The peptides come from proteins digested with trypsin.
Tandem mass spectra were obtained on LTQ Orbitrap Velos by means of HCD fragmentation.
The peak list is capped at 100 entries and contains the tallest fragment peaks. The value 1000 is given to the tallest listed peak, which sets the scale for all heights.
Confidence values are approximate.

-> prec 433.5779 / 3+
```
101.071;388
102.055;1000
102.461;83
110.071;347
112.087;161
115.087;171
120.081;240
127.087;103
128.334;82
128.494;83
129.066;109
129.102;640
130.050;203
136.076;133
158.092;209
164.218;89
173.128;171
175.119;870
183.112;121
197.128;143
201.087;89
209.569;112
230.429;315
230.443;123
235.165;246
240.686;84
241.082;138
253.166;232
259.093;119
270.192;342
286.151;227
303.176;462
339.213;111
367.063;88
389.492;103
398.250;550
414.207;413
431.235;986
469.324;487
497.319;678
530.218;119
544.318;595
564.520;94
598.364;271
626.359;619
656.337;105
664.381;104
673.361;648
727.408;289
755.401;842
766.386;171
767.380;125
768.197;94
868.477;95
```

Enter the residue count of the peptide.
10 residues in total.

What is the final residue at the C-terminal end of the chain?
Arginine (R)

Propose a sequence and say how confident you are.
1. LRQVEELQQR (near certain, 99%)

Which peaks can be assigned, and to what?
| m/z | ion |
|---|---|
| 175.119 | y1 |
| 303.176 | y2 |
| 431.235 | y3 |
| 544.318 | y4 |
| 673.361 | y5 |
| 270.192 | b2 |
| 398.250 | b3 |
| 497.319 | b4 |
| 626.359 | b5 |
| 755.401 | b6 |
| 158.092 | y1-NH3 |
| 286.151 | y2-NH3 |
| 414.207 | y3-NH3 |
| 656.337 | y5-NH3 |
| 253.166 | b2-NH3 |
| 127.087 | b2-NH3++ |
| 469.324 | a4 |
| 598.364 | a5 |
| 727.408 | a6 |
| 241.082 | internal EE-H2O |
| 259.093 | internal EE |
| 101.071 | immonium Q |
| 102.055 | immonium E |
| 112.087 | immonium R-NH3 |

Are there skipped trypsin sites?
Yes: after R2 (1 in all).

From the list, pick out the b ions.
b2, b3, b4, b5 and b6.

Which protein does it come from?
Partner of Y14 and mago (PYM1, Q9BRP8), residues 161 to 170.

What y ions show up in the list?
y1, y2, y3, y4 and y5.